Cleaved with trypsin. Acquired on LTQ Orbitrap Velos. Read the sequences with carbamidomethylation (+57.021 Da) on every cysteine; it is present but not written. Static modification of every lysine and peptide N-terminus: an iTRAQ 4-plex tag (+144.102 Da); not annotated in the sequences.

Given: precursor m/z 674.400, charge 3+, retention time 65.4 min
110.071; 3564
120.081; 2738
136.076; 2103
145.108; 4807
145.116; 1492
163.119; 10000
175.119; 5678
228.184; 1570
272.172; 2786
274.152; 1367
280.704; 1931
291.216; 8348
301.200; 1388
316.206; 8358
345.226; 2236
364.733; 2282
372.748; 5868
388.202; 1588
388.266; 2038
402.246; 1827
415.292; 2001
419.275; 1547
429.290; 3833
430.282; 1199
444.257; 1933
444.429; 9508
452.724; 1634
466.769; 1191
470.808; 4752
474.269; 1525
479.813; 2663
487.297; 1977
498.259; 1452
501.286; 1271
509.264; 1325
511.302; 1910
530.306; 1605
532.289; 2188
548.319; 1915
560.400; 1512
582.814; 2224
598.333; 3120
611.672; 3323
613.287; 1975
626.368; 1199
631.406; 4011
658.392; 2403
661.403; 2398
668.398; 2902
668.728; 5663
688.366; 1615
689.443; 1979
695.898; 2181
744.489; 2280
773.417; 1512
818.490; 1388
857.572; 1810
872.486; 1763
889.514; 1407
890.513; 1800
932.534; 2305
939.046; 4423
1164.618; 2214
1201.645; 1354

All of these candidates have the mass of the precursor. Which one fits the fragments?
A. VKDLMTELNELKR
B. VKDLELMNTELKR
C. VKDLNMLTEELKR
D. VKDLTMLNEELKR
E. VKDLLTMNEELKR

(E)
Match counts for b and y ions: 12 for A, 11 for B, 12 for C, 14 for D and 20 for E.

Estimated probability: 0.99
Ion assignments: 145.108 (tag ion); 175.119 (y1); 280.704 (y3++); 316.206 (b3++); 345.226 (y4++); 372.748 (b4++); 429.290 (b5++); 466.769 (y6++); 470.808 (b6-H2O++); 479.813 (b6++); 532.289 (y7++); 560.400 (y3); 582.814 (y8++); 631.406 (b3); 668.398 (parent-H2O+++); 668.728 (parent-NH3+++); 689.443 (y4); 695.898 (y10++); 744.489 (b4); 818.490 (y5); 857.572 (b5); 889.514 (y12++); 932.534 (y6); 1164.618 (y8)